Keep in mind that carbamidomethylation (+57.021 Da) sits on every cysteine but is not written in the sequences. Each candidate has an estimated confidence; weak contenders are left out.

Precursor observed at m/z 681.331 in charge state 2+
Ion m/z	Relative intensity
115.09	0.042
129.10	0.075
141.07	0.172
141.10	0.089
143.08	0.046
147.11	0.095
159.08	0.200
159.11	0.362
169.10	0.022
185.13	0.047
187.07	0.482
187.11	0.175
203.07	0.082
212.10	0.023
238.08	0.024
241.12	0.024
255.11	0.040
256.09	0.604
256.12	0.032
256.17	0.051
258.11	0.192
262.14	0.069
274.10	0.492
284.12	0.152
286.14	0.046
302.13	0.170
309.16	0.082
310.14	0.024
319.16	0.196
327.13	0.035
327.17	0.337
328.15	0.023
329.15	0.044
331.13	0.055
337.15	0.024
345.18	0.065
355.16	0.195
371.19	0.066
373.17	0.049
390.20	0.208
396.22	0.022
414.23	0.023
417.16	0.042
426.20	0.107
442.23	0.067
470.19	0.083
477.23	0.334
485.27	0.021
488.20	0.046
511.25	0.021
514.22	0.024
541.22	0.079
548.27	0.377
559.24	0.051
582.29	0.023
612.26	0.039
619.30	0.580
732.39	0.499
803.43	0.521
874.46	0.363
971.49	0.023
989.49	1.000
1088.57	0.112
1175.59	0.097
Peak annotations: 989.49 = y11, 256.09 = b3-H2O, 619.30 = y7, 803.43 = y9, 732.39 = y8, 274.10 = b3, 187.07 = b2, 548.27 = y6, 874.46 = y10, 159.11 = internal-SV-CO, 477.23 = y5, 390.20 = y4, 159.08 = a2, 319.16 = y3, 355.16 = b4-H2O, 258.11 = internal-DAA, 187.11 = internal-SV, 302.13 = y3-NH3, 1088.57 = y12, 1175.59 = y13, 147.11 = y1, 470.19 = b5-H2O, 203.07 = internal-DS, 541.22 = b6-H2O, 129.10 = y1-H2O, 262.14 = y2, 371.19 = internal-DAAL, 345.18 = a4, 331.13 = internal-SAGD, 559.24 = b6, 256.17 = internal-AAL, 373.17 = b4, 185.13 = internal-AL, 143.08 = internal-AA, 286.14 = internal-VDA, 488.20 = b5, 417.16 = internal-DSVD, 115.09 = internal-AA-CO, 612.26 = b7-H2O, 169.10 = internal-SV-H2O
Top candidate: ADSVDAALAASAGDK
How sure: 0.99
Modifications: none
Chemical formula: C55H92N16O24
Matched intensity: 85%

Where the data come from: Source species: Microbacterium sp. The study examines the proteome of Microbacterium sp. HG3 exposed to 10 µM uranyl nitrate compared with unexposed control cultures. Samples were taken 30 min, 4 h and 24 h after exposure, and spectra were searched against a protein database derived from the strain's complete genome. Recorded for this sample: strain: HG3. Protease used: trypsin. Data were collected on Q Exactive HF.